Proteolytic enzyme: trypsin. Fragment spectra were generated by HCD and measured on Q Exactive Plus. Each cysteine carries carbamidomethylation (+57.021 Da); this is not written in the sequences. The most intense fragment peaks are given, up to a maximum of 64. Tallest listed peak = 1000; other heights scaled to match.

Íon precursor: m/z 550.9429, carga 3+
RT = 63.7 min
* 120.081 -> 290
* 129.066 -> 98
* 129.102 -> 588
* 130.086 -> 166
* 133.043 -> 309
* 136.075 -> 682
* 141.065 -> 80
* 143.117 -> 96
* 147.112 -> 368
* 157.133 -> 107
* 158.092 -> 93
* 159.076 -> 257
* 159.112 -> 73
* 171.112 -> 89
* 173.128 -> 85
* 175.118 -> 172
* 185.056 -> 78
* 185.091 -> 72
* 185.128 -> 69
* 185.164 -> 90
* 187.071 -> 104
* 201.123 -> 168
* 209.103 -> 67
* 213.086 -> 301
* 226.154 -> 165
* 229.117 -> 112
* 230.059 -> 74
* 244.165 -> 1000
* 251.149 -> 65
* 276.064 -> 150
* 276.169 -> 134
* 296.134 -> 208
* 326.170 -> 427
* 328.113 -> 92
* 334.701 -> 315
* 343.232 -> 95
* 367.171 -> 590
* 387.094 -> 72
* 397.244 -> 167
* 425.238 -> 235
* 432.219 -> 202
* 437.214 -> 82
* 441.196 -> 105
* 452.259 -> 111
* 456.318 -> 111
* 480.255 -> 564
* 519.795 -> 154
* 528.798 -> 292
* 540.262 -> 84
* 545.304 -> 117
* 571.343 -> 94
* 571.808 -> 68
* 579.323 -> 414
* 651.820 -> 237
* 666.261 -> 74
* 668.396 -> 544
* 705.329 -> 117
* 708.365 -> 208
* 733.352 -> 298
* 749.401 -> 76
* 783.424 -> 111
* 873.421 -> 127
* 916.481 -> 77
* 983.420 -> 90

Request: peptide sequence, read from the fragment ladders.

Precursor m/z 550.9429 at 3+ works out to 1649.807 Da neutral mass.

Series: y; read from: C-terminus; start: water plus a proton (19.018):
y1 147.112: +128.094 = K
y2 244.165: +97.053 = P
y3 343.232: +99.067 = V
y4 456.318: +113.086 = L/I
y5 571.343: +115.025 = D
y6 668.396: +97.053 = P
y7 783.424: +115.028 = D
From the end of the y ladder to the whole peptide (MH+): 867.39 = an unassigned stretch

b ions: N-terminus first, starting mass one proton (1.007):
b2 159.076: +158.069 = possibly A + S, or G + T
b3 296.134: +137.058 = H
b4 367.171: +71.037 = A
b5 480.255: +113.084 = L/I
b6 579.323: +99.068 = V
b7 708.365: +129.042 = E
b9 983.420: +275.055 = possibly C(+57.02) + D

The complement of y 783.424 lies 160.03 from b 708.365: C(+57.02)

Result: [158.069 Da]HALVECDPDLVPK, incomplete where a mass is shown. L = Leu or Ile.

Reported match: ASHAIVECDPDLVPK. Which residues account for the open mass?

158.069 Da is AS, whose residues add up to 158.069.
Peptide mass: 1649.808 Da (calculated).

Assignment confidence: 99%
Assignments: 129.102 -> y1-H2O, 130.086 -> y1-NH3, 133.043 -> imm C(cam), 141.065 -> b2-H2O, 147.112 -> y1, 157.133 -> internal AI-CO, 159.076 -> b2, 185.091 -> internal DP-CO, 185.128 -> internal AI, 201.123 -> internal VE-CO, 209.103 -> internal HA, 213.086 -> internal DP, 226.154 -> y2-H2O, 229.117 -> internal VE, 244.165 -> y2, 276.064 -> internal CD, 296.134 -> b3, 326.170 -> internal PDL, 328.113 -> internal DPD, 334.701 -> y6^2, 343.232 -> y3, 367.171 -> b4, 425.238 -> internal PDLV, 441.196 -> internal DPDL, 452.259 -> a5, 456.318 -> y4, 480.255 -> b5, 571.343 -> y5, 579.323 -> b6, 668.396 -> y6, 708.365 -> b7, 783.424 -> y7, 983.420 -> b9